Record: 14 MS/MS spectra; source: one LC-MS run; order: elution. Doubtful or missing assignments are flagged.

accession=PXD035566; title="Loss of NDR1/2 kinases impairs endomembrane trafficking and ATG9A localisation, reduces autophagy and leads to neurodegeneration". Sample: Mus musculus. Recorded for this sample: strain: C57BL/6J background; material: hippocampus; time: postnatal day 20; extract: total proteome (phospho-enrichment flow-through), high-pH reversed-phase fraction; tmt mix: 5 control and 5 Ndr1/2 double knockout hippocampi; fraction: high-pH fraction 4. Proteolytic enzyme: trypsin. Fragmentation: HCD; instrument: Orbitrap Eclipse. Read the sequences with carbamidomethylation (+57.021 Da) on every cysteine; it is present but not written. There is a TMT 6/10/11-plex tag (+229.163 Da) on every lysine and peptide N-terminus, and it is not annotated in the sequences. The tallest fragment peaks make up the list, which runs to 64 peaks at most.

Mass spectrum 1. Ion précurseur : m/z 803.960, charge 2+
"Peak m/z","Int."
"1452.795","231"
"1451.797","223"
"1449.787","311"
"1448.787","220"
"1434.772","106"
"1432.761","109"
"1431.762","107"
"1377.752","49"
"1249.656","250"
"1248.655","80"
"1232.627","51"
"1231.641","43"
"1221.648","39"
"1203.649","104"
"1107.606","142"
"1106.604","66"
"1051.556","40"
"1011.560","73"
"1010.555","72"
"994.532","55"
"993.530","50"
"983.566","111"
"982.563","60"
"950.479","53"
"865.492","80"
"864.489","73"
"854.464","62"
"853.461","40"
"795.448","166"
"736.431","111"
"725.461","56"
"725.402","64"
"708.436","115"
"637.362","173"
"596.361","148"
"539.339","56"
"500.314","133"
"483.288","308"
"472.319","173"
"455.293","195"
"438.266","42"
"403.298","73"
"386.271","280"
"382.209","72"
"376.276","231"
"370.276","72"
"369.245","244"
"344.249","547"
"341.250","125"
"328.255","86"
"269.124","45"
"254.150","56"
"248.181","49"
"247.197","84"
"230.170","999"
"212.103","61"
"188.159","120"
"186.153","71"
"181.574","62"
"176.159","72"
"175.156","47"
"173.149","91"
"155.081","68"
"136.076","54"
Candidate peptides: {"RNPGVQEGYK at M+1": "near certain, 99%"}
Labelled peaks:
| m/z | ion |
|---|---|
| 136.08 | Y immonium |
| 230.17 | intact tag |
| 254.15 | internal PGV |
| 269.12 | internal NPG |
| 376.28 | y1 |
| 382.21 | internal PGVQ |
| 386.27 | b1 |
| 472.32 | a2 |
| 483.29 | b2-NH3 |
| 500.31 | b2 |
| 539.34 | y2 |
| 596.36 | y3 |
| 637.36 | b4-NH3 |
| 725.40 | y4 |
| 736.43 | b5-NH3 |
| 853.46 | y5 |
| 854.46 | y5 isotope |
| 864.49 | b6-NH3 |
| 865.49 | b6-NH3 isotope |
| 982.56 | a7 |
| 983.57 | a7 isotope |
| 993.53 | b7-NH3 |
| 994.53 | b7-NH3 isotope |
| 1010.56 | b7 |
| 1011.56 | b7 isotope |
| 1106.60 | y8 |
| 1107.61 | y8 isotope |

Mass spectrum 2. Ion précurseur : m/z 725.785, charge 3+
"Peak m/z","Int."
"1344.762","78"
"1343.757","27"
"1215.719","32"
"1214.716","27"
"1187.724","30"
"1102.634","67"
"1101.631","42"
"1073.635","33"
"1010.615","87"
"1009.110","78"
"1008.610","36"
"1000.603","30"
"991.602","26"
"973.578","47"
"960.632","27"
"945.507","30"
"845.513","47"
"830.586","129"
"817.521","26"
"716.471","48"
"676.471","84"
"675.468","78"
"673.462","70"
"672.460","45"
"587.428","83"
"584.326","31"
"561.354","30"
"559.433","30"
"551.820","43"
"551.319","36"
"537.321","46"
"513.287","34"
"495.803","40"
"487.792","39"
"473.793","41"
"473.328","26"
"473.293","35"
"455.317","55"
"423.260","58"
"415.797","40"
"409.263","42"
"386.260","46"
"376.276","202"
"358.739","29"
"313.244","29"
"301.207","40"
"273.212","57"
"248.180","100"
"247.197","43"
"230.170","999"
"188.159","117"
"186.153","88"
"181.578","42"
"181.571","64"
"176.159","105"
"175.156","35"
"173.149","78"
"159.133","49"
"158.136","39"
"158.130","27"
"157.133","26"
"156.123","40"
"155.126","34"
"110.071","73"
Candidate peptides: {"KEEQQLEPKK at M+2": "near certain, 99%"}
Labelled peaks:
| m/z | ion |
|---|---|
| 230.17 | intact tag |
| 358.74 | b2²⁺ |
| 376.28 | y1 |
| 415.80 | y3²⁺ |
| 423.26 | b3²⁺ |
| 551.32 | b5²⁺ |
| 551.82 | b5²⁺ isotope |
| 559.43 | a1 |
| 587.43 | b1 |
| 716.47 | b2 |
| 817.52 | a3 |
| 830.59 | y3 |
| 845.51 | b3 |
| 973.58 | b4 |
| 1073.64 | a5 |
| 1101.63 | b5 |
| 1102.63 | b5 isotope |
| 1214.72 | b6 |
| 1215.72 | b6 isotope |
| 1343.76 | b7 |
| 1344.76 | b7 isotope |

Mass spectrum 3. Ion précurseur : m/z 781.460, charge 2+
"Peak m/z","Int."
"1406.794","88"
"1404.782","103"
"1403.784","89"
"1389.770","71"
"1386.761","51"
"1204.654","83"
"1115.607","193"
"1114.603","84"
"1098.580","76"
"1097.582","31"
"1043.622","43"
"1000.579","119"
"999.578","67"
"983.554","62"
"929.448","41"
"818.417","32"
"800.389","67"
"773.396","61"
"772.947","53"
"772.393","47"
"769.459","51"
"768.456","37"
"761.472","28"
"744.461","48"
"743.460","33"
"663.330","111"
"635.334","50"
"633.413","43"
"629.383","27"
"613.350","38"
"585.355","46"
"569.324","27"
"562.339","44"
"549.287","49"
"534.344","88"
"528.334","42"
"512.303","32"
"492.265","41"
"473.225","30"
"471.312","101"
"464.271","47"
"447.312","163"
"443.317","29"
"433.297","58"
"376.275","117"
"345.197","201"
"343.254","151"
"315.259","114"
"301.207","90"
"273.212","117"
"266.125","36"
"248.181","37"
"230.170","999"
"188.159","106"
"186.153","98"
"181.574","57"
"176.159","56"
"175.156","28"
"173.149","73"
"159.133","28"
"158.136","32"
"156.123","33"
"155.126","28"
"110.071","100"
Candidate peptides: {"LQGTRVDDAK at M+1": "near certain, 99%"}
Labelled peaks:
| m/z | ion |
|---|---|
| 230.17 | intact tag |
| 315.26 | a1 |
| 343.25 | b1 |
| 376.28 | y1 |
| 443.32 | a2 |
| 447.31 | y2 |
| 471.31 | b2 |
| 528.33 | b3 |
| 562.34 | y3 |
| 629.38 | b4 |
| 768.46 | b5-NH3 |
| 769.46 | b5-NH3 isotope |
| 999.58 | b7 |
| 1000.58 | b7 isotope |
| 1097.58 | b8-NH3 |
| 1098.58 | b8-NH3 isotope |
| 1114.60 | b8 |
| 1115.61 | b8 isotope |

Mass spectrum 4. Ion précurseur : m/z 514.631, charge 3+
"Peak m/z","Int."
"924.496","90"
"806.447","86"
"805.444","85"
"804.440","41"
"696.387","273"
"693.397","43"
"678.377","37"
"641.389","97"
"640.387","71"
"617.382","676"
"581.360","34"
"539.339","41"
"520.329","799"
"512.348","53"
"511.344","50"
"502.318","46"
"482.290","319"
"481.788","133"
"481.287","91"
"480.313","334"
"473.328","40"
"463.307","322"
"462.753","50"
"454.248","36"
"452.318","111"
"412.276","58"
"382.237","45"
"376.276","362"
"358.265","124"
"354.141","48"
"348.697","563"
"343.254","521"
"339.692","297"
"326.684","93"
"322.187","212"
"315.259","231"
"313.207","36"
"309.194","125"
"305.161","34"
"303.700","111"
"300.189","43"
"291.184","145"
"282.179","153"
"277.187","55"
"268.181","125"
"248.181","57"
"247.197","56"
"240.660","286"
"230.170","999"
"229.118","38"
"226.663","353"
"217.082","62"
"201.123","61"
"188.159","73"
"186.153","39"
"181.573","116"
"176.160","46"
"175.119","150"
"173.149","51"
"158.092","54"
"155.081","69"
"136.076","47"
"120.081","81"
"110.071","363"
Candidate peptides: {"LHTDLDPGSK at M+1": "near certain, 99%"}
Labelled peaks:
| m/z | ion |
|---|---|
| 110.07 | H immonium |
| 155.08 | internal PG |
| 201.12 | internal DL-CO |
| 217.08 | internal TD |
| 229.12 | internal DL |
| 230.17 | intact tag |
| 240.66 | b2²⁺ |
| 282.18 | b3-H2O²⁺ |
| 291.18 | b3²⁺ |
| 300.19 | y4-H2O²⁺ |
| 309.19 | y4²⁺ |
| 315.26 | a1 |
| 339.69 | b4-H2O²⁺ |
| 343.25 | b1 |
| 348.70 | b4²⁺ |
| 354.14 | internal HTD |
| 358.27 | y1-H2O |
| 376.28 | y1 |
| 452.32 | a2 |
| 462.75 | b6²⁺ |
| 463.31 | y2 |
| 480.31 | b2 |
| 502.32 | y3-H2O |
| 520.33 | y3 |
| 581.36 | b3 |
| 617.38 | y4 |
| 678.38 | b4-H2O |
| 696.39 | b4 |
| 924.50 | b6 |

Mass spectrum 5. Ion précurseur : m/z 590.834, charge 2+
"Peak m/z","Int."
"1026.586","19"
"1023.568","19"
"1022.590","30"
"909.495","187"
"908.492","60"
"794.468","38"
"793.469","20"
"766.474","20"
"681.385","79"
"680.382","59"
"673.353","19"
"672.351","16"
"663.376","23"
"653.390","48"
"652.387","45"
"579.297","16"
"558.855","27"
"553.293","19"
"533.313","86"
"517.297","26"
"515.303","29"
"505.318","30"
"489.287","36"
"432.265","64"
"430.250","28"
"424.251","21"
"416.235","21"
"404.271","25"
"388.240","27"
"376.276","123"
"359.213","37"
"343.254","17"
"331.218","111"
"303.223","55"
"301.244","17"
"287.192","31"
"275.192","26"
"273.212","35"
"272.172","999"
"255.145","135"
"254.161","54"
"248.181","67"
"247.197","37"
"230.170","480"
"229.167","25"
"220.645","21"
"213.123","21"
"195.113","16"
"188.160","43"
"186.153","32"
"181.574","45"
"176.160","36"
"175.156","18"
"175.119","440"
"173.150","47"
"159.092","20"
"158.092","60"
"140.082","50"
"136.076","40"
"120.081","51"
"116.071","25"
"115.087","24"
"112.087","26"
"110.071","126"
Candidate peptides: {"TTTFIDPR at M+1": "near certain, 99%"}
Labelled peaks:
| m/z | ion |
|---|---|
| 112.09 | R-NH3 immonium |
| 120.08 | F immonium |
| 158.09 | y1-NH3 |
| 175.12 | y1 |
| 230.17 | intact tag |
| 254.16 | y2-H2O |
| 255.15 | y2-NH3 |
| 272.17 | y2 |
| 303.22 | a1 |
| 331.22 | b1 |
| 404.27 | a2 |
| 432.27 | b2 |
| 505.32 | a3 |
| 515.30 | b3-H2O |
| 533.31 | b3 |
| 652.39 | a4 |
| 653.39 | a4 isotope |
| 680.38 | b4 |
| 681.39 | b4 isotope |
| 793.47 | b5 |
| 794.47 | b5 isotope |
| 908.49 | b6 |
| 909.50 | b6 isotope |

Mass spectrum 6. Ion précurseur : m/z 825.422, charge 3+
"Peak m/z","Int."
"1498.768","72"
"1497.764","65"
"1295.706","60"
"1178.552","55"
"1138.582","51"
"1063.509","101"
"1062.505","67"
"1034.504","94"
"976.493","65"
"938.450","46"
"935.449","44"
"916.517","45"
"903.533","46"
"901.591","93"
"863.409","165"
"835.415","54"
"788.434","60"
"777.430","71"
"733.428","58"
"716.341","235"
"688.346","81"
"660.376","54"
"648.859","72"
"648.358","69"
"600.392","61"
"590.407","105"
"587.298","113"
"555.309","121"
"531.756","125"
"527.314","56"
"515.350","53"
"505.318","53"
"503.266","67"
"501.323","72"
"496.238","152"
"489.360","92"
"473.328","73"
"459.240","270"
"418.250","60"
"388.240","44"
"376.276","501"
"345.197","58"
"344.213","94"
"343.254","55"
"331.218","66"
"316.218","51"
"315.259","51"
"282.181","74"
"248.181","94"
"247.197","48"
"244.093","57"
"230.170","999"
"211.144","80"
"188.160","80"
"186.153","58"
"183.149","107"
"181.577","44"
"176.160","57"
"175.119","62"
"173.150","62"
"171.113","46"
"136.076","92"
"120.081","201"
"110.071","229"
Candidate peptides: {"NDQEFISDSFQQCLRK at M+1": "near certain, 99%"}
Labelled peaks:
| m/z | ion |
|---|---|
| 120.08 | F immonium |
| 230.17 | intact tag |
| 316.22 | a1 |
| 344.21 | b1 |
| 376.28 | y1 |
| 459.24 | b2 |
| 515.35 | y2-NH3 |
| 587.30 | b3 |
| 648.36 | y8²⁺ |
| 648.86 | y8²⁺ isotope |
| 688.35 | a4 |
| 716.34 | b4 |
| 835.42 | a5 |
| 863.41 | b5 |
| 916.52 | y5-NH3 |
| 976.49 | b6 |
| 1178.55 | b8 |
| 1295.71 | y8 |
| 1497.76 | y10 |
| 1498.77 | y10 isotope |

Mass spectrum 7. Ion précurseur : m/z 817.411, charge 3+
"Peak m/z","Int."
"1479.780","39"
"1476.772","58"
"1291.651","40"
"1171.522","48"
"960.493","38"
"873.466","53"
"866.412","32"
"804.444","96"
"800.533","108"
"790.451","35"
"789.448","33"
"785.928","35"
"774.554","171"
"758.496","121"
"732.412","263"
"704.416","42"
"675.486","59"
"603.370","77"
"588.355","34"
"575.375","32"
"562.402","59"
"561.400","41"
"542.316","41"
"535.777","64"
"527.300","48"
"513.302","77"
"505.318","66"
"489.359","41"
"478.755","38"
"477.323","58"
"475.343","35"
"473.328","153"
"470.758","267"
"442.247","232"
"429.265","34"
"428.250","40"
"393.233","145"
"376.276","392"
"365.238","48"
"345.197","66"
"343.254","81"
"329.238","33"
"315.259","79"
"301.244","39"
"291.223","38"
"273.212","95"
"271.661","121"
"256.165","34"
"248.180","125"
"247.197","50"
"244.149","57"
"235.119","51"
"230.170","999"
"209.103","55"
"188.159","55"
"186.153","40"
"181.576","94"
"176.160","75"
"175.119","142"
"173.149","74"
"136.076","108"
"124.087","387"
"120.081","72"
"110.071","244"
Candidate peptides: {"WASLADSYSDAGLPEDGPGRR at M+1": "toss-up, 55%"}
Labelled peaks:
| m/z | ion |
|---|---|
| 136.08 | Y immonium |
| 175.12 | y1 |
| 230.17 | intact tag |
| 271.66 | y5²⁺ |
| 542.32 | y5 |
| 866.41 | y8-NH3 |
| 873.47 | b6 |
| 960.49 | b7 |

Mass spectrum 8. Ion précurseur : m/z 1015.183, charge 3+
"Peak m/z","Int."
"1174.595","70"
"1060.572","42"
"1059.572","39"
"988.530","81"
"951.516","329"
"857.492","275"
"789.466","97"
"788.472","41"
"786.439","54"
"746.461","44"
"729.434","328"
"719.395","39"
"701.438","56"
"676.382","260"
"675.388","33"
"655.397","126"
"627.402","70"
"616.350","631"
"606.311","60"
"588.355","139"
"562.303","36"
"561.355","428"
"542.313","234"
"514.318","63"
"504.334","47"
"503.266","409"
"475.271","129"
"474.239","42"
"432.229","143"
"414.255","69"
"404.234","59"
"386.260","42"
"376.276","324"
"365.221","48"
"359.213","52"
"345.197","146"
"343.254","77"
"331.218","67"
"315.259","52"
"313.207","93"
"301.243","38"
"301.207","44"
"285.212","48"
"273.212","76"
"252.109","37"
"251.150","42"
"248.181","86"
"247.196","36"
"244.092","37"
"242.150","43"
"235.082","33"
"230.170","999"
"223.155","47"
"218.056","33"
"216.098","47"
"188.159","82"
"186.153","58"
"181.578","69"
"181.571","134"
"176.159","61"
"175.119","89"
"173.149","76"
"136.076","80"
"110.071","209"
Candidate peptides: {"DSALIQMADGNQSQLAMNHLN(+0.98)GQK": "near certain, 99%"}
Labelled peaks:
| m/z | ion |
|---|---|
| 110.07 | H immonium |
| 216.10 | internal QS |
| 223.16 | internal HL-CO |
| 230.17 | intact tag |
| 242.15 | internal IQ |
| 244.09 | internal ADG |
| 251.15 | internal HL |
| 252.11 | internal NH |
| 345.20 | b1 |
| 376.28 | y1 |
| 404.23 | a2 |
| 432.23 | b2 |
| 475.27 | a3 |
| 503.27 | b3 |
| 504.33 | y2 |
| 561.36 | y3 |
| 588.36 | a4 |
| 616.35 | b4 |
| 676.38 | y4 |
| 701.44 | a5 |
| 729.43 | b5 |
| 789.47 | y5 |
| 857.49 | b6 |
| 988.53 | b7 |
| 1059.57 | b8 |
| 1060.57 | b8 isotope |
| 1174.60 | b9 |

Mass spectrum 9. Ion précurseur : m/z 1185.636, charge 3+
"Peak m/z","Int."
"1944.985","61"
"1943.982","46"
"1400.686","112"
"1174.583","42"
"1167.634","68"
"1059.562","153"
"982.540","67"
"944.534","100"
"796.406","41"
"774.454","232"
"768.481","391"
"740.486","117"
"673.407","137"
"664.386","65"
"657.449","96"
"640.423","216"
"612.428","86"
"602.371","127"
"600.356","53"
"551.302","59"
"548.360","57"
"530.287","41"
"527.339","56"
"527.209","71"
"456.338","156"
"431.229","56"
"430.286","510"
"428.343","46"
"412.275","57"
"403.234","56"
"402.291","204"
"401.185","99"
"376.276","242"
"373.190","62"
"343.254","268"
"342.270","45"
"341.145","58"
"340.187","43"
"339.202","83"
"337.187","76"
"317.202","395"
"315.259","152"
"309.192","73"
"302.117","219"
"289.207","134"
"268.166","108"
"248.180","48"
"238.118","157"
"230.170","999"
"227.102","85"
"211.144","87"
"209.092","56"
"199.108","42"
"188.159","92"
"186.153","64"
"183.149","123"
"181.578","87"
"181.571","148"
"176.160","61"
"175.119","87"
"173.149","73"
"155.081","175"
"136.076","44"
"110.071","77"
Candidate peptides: {"SLPLQPGM(+15.99)VITVEPGIYIPEDDRDAPEK at M+1": "toss-up, 60%", "SLPLQP(+15.99)GMVITVEPGIYIPEDDRDAPEK at M+1": "long shot, 25%", "SLPLQPGMVITVEP(+15.99)GIYIPEDDRDAPEK at M+1": "long shot, 5%"}
Too few site-determining ions to place the modification firmly.
Labelled peaks (first sequence):
| m/z | ion |
|---|---|
| 136.08 | Y immonium |
| 230.17 | intact tag |
| 268.17 | internal PGI |
| 289.21 | a1 |
| 302.12 | internal PGM(+15.99) |
| 317.20 | b1 |
| 339.20 | internal PLQ |
| 340.19 | internal IPE |
| 376.28 | y1 |
| 401.19 | internal PGM(+15.99)V |
| 402.29 | a2 |
| 412.28 | b2-H2O |
| 430.29 | b2 |
| 431.23 | internal PGIY |
| 527.34 | b3 |
| 530.29 | y7²⁺ |
| 602.37 | y3 |
| 612.43 | a4 |
| 640.42 | b4 |
| 673.41 | y4 |
| 740.49 | a5 |
| 768.48 | b5 |
| 944.53 | y6 |
| 1059.56 | y7 |
| 1174.58 | y8 |
| 1400.69 | y10 |
| 1943.98 | y15 |
| 1944.99 | y15 isotope |

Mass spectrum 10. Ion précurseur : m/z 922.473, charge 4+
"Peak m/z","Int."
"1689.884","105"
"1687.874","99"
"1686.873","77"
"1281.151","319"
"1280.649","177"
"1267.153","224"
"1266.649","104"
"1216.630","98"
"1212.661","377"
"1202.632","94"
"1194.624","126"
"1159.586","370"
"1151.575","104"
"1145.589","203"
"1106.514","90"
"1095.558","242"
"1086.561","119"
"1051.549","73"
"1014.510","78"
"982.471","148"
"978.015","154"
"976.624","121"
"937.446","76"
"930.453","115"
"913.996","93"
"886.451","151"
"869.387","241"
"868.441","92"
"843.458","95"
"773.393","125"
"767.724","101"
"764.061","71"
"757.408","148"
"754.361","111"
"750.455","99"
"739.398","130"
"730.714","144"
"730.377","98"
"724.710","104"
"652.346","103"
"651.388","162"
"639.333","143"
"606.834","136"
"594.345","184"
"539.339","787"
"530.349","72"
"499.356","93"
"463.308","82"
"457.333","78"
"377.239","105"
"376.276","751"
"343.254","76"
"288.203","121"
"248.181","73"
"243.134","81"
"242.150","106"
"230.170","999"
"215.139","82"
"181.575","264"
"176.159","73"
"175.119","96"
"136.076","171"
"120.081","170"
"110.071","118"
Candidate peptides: {"LRPEMLQDLRENTEFSELELQEW(+31.99)YK": "very likely, 90%"}
Labelled peaks:
| m/z | ion |
|---|---|
| 120.08 | F immonium |
| 136.08 | Y immonium |
| 215.14 | internal EL-CO |
| 230.17 | intact tag |
| 242.15 | internal LQ |
| 243.13 | internal EL |
| 343.25 | b1 |
| 376.28 | y1 |
| 499.36 | b2 |
| 539.34 | y2 |
| 606.83 | b8²⁺ |
| 652.35 | b14³⁺ |
| 730.38 | b16³⁺ |
| 730.71 | b16³⁺ isotope |
| 739.40 | y3-H2O |
| 757.41 | y3 |
| 773.39 | b17³⁺ |
| 868.44 | y4-H2O |
| 886.45 | y4 |
| 978.02 | b14²⁺ |
| 1014.51 | y5 |
| 1051.55 | b15²⁺ |
| 1086.56 | b16-NH3²⁺ |
| 1159.59 | b17²⁺ |
| 1212.66 | b8 |
| 1280.65 | b19²⁺ |
| 1281.15 | b19²⁺ isotope |

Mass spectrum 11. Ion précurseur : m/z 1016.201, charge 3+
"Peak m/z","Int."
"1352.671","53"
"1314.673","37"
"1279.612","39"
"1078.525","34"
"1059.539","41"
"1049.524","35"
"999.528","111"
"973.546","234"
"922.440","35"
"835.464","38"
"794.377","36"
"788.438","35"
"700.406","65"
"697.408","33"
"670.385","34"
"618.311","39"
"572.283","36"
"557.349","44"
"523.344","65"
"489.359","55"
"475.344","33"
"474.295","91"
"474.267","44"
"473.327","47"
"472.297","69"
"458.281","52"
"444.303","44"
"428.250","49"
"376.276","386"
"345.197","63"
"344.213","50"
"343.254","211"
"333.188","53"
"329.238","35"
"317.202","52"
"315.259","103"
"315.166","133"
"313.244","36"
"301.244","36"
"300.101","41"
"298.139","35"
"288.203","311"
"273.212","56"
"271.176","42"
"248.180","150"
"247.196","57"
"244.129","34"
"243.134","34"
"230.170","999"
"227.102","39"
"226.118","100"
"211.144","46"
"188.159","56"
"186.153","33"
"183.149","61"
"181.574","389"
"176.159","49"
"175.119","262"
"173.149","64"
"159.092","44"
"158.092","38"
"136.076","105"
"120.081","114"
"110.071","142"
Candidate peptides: {"LMPLLRQEELESVEAGVQGGAFEGTR at M+1": "very likely, 90%"}
Labelled peaks:
| m/z | ion |
|---|---|
| 120.08 | F immonium |
| 158.09 | y1-NH3 |
| 175.12 | y1 |
| 230.17 | intact tag |
| 315.26 | a1 |
| 333.19 | y3 |
| 343.25 | b1 |
| 474.30 | b2 |
| 670.39 | b9²⁺ |
| 794.38 | y8 |
| 922.44 | y9 |
| 1078.53 | y11 |

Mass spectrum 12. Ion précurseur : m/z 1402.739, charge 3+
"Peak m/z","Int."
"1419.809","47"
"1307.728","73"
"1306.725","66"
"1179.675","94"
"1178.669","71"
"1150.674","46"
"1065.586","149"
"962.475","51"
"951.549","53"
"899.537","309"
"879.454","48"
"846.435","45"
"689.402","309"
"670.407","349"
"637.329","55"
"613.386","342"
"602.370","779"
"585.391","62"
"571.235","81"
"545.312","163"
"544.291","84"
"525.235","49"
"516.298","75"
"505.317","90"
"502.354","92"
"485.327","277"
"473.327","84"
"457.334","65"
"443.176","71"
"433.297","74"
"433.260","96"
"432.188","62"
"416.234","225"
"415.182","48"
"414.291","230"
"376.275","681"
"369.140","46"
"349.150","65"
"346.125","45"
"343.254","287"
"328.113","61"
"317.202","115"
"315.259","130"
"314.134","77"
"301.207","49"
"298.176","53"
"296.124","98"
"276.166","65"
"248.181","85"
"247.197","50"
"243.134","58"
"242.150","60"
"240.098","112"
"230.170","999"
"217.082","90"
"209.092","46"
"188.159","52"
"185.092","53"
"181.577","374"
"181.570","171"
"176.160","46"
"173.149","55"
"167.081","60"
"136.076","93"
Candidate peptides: {"LAAQGPPSGGLQLEVQPSEEQQGYILTGNNPLSPEK at M+1": "toss-up, 60%", "LAAQGPPSGGLQLEVQPSEEQQGYILTGN(+0.98)NPLSPEK": "long shot, 10%", "LAAQGPPSGGLQLEVQPSEEQQGYILTGNN(+0.98)PLSPEK": "long shot, 10%"}
The 1 Da shift has two readings: isotope or deamidation.
Labelled peaks (first sequence):
| m/z | ion |
|---|---|
| 136.08 | Y immonium |
| 167.08 | internal PS-H2O |
| 185.09 | internal PS |
| 217.08 | internal SE |
| 230.17 | intact tag |
| 242.15 | internal LQ |
| 243.13 | internal LE |
| 296.12 | internal PSE-H2O |
| 298.18 | internal PLS |
| 314.13 | internal PSE |
| 315.26 | a1 |
| 328.11 | internal SEE-H2O |
| 343.25 | b1 |
| 346.13 | internal SEE |
| 349.15 | internal QGY |
| 376.28 | y1 |
| 414.29 | b2 |
| 443.18 | internal PSEE |
| 457.33 | a3 |
| 485.33 | b3 |
| 505.32 | y2 |
| 571.24 | internal PSEEQ |
| 585.39 | a4 |
| 602.37 | y3 |
| 613.39 | b4 |
| 670.41 | b5 |
| 689.40 | y4 |
| 899.54 | y6 |
| 951.55 | b8 |
| 1065.59 | b10 |
| 1150.67 | a11 |
| 1178.67 | b11 |
| 1179.68 | b11 isotope |
| 1306.73 | b12 |
| 1307.73 | b12 isotope |
| 1419.81 | b13 |

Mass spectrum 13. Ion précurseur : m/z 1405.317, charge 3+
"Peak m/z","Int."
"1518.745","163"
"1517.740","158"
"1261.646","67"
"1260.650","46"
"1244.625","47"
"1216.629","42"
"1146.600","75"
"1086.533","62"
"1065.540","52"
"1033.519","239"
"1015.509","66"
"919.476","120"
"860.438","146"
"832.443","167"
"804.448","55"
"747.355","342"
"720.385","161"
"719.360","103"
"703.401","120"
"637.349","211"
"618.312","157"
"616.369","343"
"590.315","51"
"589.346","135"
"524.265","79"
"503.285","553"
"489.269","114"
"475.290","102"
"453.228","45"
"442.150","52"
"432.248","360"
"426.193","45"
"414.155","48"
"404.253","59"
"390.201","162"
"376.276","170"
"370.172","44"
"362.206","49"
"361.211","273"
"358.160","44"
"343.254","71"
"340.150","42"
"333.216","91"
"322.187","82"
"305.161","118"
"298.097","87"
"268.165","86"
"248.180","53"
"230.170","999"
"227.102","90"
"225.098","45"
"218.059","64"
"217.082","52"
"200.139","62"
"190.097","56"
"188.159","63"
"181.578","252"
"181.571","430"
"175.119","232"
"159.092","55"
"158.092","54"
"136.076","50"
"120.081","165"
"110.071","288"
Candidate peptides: {"MAAISESNINLCGSHCGVSIGEDGPSQM(+15.99)ALEDLAMFR at M+1": "very likely, 85%"}
Labelled peaks:
| m/z | ion |
|---|---|
| 110.07 | H immonium |
| 120.08 | F immonium |
| 158.09 | y1-NH3 |
| 175.12 | y1 |
| 217.08 | internal SE |
| 218.06 | internal CG |
| 225.10 | internal SH |
| 230.17 | intact tag |
| 298.10 | internal HC |
| 305.16 | y2-NH3 |
| 322.19 | y2 |
| 333.22 | a1 |
| 340.15 | internal LED-H2O |
| 358.16 | internal LED |
| 361.21 | b1 |
| 370.17 | internal GPSQ |
| 404.25 | a2 |
| 432.25 | b2 |
| 442.15 | internal CGSH |
| 453.23 | y3 |
| 475.29 | a3 |
| 503.29 | b3 |
| 524.27 | y4 |
| 616.37 | b4 |
| 637.35 | y5 |
| 703.40 | b5 |
| 804.45 | a6 |
| 832.44 | b6 |
| 919.48 | b7 |
| 1015.51 | b8-H2O |
| 1033.52 | b8 |
| 1065.54 | y9 |
| 1146.60 | b9 |
| 1260.65 | b10 |
| 1261.65 | b10 isotope |
| 1517.74 | y14-CH4SO |
| 1518.75 | y14-CH4SO isotope |

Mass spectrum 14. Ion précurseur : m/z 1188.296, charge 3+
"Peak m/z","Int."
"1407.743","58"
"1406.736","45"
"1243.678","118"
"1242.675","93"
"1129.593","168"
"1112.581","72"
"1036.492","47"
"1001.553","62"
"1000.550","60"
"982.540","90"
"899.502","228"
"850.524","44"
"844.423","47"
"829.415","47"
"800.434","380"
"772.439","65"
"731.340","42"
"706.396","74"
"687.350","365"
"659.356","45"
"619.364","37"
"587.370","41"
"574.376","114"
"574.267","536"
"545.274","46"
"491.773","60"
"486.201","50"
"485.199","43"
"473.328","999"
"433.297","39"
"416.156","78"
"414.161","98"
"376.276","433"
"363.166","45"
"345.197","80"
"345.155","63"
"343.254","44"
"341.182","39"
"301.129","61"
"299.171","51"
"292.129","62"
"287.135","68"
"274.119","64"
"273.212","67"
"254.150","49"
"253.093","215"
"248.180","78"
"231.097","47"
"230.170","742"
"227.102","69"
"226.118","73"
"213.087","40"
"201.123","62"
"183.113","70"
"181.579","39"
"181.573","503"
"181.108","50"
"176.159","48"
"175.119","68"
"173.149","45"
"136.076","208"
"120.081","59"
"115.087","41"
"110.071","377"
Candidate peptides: {"DNDLLVTELYHDPSNDAVTALSVYLTPK at M+1": "very likely, 90%"}
Labelled peaks:
| m/z | ion |
|---|---|
| 110.07 | H immonium |
| 136.08 | Y immonium |
| 183.11 | internal VT-H2O |
| 201.12 | internal VT |
| 213.09 | internal DP |
| 230.17 | intact tag |
| 231.10 | internal TE |
| 253.09 | internal HD |
| 301.13 | internal YH |
| 345.20 | b1 |
| 376.28 | y1 |
| 414.16 | internal DPSN |
| 416.16 | internal YHD |
| 473.33 | y2 |
| 485.20 | internal PSNDA |
| 574.27 | b3 |
| 574.38 | y3 |
| 659.36 | a4 |
| 687.35 | b4 |
| 772.44 | a5 |
| 800.43 | b5 |
| 829.42 | b12²⁺ |
| 850.52 | y5 |
| 899.50 | b6 |
| 982.54 | b7-H2O |
| 1000.55 | b7 |
| 1001.55 | b7 isotope |
| 1129.59 | b8 |
| 1242.68 | b9 |
| 1243.68 | b9 isotope |